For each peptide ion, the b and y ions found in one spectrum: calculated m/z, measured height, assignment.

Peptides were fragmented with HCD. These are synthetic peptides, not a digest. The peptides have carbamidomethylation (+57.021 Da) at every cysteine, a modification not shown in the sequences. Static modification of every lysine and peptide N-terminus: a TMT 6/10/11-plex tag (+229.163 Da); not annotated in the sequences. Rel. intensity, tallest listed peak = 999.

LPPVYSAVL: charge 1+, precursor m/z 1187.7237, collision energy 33
231.170 10 y(2)
343.254 679 b(1)
440.307 140 b(2)
537.360 10 b(3)
636.428 180 b(4)
748.424 30 y(7)
799.492 130 b(5)
845.477 999 y(8)
886.524 120 b(6)
957.561 160 b(7)
1056.629 120 b(8)

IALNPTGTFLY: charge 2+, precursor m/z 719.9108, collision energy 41
182.081 30 y(1)
295.165 30 y(2)
343.254 110 b(1)
414.291 240 b(2)
527.375 320 b(3)
641.418 999 b(4)
738.471 20 b(5)
839.519 50 b(6)
896.540 60 b(7)
997.588 50 b(8)

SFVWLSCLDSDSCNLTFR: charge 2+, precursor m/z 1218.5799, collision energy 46
175.119 230 y(1)
317.202 929 b(1)
322.187 70 y(2)
423.235 60 y(3)
464.271 999 b(2)
563.339 609 b(3)
650.362 30 y(5)
749.418 230 b(4)
810.393 20 y(6)
862.502 90 b(5)
897.425 200 y(7)
949.534 30 b(6)
1012.452 20 y(8)
1099.484 60 y(9)
1109.565 10 b(7)

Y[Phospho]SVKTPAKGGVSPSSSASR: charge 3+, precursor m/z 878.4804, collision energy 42
175.119 999 y(1)
262.151 240 y(2)
333.188 110 y(3)
420.220 190 y(4)
473.200 380 b(1)
507.252 220 y(5)
508.783 200 b(4)^2
560.232 360 b(2)
659.300 310 b(3)
674.873 210 y(12)^2
691.337 689 y(7)
758.918 470 y(14)^2
778.369 450 y(8)
809.442 160 y(15)^2
934.459 220 y(10)
988.070 140 y(16)^2
991.480 819 y(11)
1016.558 320 b(4)
1037.605 120 y(17)^2
1081.121 150 y(18)^2
1230.161 200 b(18)^2
1516.828 500 y(14)

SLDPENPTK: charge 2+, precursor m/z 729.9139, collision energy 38
317.202 170 b(1)
376.276 150 y(1)
430.286 100 b(2)
477.323 30 y(2)
545.313 999 b(3)
574.376 350 y(3)
642.366 10 b(4)
688.419 120 y(4)
771.409 60 b(5)
817.462 20 y(5)
885.452 90 b(6)
914.514 410 y(6)
1029.541 30 y(7)
1083.552 10 b(8)
1142.625 10 y(8)

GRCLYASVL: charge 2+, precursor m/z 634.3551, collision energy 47
132.102 190 y(1)
231.170 160 y(2)
358.707 460 b(4)^2
440.239 999 b(5)^2
443.293 170 b(2)
475.758 280 b(6)^2
519.274 80 b(7)^2
603.323 170 b(3)
716.407 350 b(4)
879.471 300 b(5)
950.508 140 b(6)
1037.540 40 b(7)

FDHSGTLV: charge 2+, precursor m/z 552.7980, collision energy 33
118.086 69 y(1)
231.170 121 y(2)
358.682 241 b(4)^2
377.239 52 b(1)
387.193 396 b(5)^2
437.716 999 b(6)^2
492.266 190 b(2)
494.258 276 b(7)^2
629.324 241 b(3)
716.357 86 b(4)
773.378 69 b(5)
874.426 103 b(6)

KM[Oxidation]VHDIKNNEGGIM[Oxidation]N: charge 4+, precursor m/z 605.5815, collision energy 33
133.061 260 y(1)
280.096 270 y(2)
393.180 10 y(3)
417.270 20 b(3)^2
485.799 30 b(4)^2
519.325 60 b(7)^3
543.312 90 b(5)^2
557.339 40 b(8)^3
595.353 70 b(9)^3
599.855 10 b(6)^2
638.368 140 b(10)^3
657.375 110 b(11)^3
676.382 999 b(12)^3
714.077 529 b(13)^3
763.088 120 b(14)^3
1014.069 20 b(12)^2

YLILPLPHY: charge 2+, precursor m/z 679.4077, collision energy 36
319.140 290 y(2)
393.234 140 b(1)
416.193 380 y(3)
506.318 390 b(2)
588.871 10 b(8)^2
619.402 659 b(3)
626.330 40 y(5)
732.486 999 b(4)
829.539 90 b(5)
942.623 300 b(6)

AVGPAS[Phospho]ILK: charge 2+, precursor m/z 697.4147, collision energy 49
301.207 999 b(1)
376.276 420 y(1)
400.276 340 b(2)
457.297 270 b(3)
489.360 210 y(2)
554.350 30 b(4)
602.444 40 y(3)
625.387 70 b(5)

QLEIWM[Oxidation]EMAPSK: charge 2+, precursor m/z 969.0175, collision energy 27
358.229 250 b(1)
376.276 150 y(1)
463.308 30 y(2)
471.313 200 b(2)
560.361 999 y(3)
600.355 370 b(3)
631.398 260 y(4)
713.440 450 b(4)
762.438 140 y(5)
891.481 130 y(6)
899.519 140 b(5)
1038.516 120 y(7)
1046.554 50 b(6)
1175.597 60 b(7)
1224.595 130 y(8)
1306.637 50 b(8)
1337.679 60 y(9)
1377.674 150 b(9)
1579.806 30 y(11)

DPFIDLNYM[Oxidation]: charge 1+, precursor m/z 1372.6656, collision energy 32
329.117 30 y(2)
345.197 519 b(1)
442.250 50 b(2)
589.318 330 b(3)
702.402 300 b(4)
817.429 999 b(5)
930.513 280 b(6)
1028.476 20 y(8)
1044.556 370 b(7)
1207.620 110 b(8)

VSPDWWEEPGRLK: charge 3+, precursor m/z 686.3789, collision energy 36
329.239 310 b(1)
376.276 509 y(1)
400.271 959 y(5)^2
416.271 260 b(2)
464.793 390 y(6)^2
489.360 200 y(2)
622.353 140 y(8)^2
628.350 849 b(4)
715.393 999 y(9)^2
784.888 80 b(11)^2
799.535 230 y(5)
814.430 430 b(5)
821.433 330 y(11)^2
864.949 529 y(12)^2
928.578 80 y(6)
1000.509 150 b(6)
1057.620 150 y(7)
1129.552 250 b(7)
1243.700 100 y(8)
1258.594 210 b(8)

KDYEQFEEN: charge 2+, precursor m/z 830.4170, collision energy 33
133.061 90 y(1)
262.103 40 y(2)
391.146 10 y(3)
497.784 340 b(4)^2
538.214 20 y(4)
561.813 799 b(5)^2
587.428 60 b(1)
635.348 500 b(6)^2
699.869 999 b(7)^2
702.455 170 b(2)
764.390 659 b(8)^2
865.518 40 b(3)
994.561 130 b(4)
1122.620 130 b(5)
1269.688 40 b(6)
1398.731 30 b(7)